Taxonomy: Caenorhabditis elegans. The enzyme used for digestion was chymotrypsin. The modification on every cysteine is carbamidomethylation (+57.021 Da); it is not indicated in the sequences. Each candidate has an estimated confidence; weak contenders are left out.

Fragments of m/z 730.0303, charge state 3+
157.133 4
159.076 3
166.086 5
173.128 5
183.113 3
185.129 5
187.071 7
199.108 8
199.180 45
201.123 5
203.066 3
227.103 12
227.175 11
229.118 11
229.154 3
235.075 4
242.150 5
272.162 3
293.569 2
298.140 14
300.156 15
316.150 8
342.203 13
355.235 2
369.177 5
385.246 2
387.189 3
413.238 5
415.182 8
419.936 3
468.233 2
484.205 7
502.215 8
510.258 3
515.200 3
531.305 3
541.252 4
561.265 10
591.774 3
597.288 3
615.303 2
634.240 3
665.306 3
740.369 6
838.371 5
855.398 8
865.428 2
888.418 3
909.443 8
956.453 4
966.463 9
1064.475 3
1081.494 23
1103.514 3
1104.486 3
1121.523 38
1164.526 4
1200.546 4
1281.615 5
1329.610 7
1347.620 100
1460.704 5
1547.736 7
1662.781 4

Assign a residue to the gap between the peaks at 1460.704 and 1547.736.
Observed difference: 87.032. Matching residue: serine (S). Residue mass: 87.032.

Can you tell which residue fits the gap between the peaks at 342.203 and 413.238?
With a residue mass of 71.037, alanine (A) matches the gap of 71.035.

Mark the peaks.
y1 +F (166.086), y4 +KDT (510.258), y7 +RNE (909.443), y9 +PD (1121.523), y9++ (561.265), y11 +PE (1347.620), y12 +L (1460.704), y13 +S (1547.736), b2 +LI (227.175), b3 +D (342.203), b4 +A (413.238), y9-H2O (1103.514), y11-H2O (1329.610), y11-H2O++ (665.306), a2 (199.180), a4 (385.246), int(AL-CO) (157.133), int(DA-CO) (159.076), int(SL-CO) (173.128), int(SL-H2O) (183.113), int(AL) (185.129), int(DA) (187.071), int(PE-CO) (199.108), int(SL) (201.123), int(DS) (203.066), int(PE) (227.103), int(ID) (229.118), int(LDS-H2O) (298.140), int(IDA) (300.156), int(LDS) (316.150), int(ALDS) (387.189), int(DALD) (415.182), int(PDRNEK) (740.369)

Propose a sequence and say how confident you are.
LIDALDSLPEPDRNEKDTF
Probability: 99%
Other candidates: none found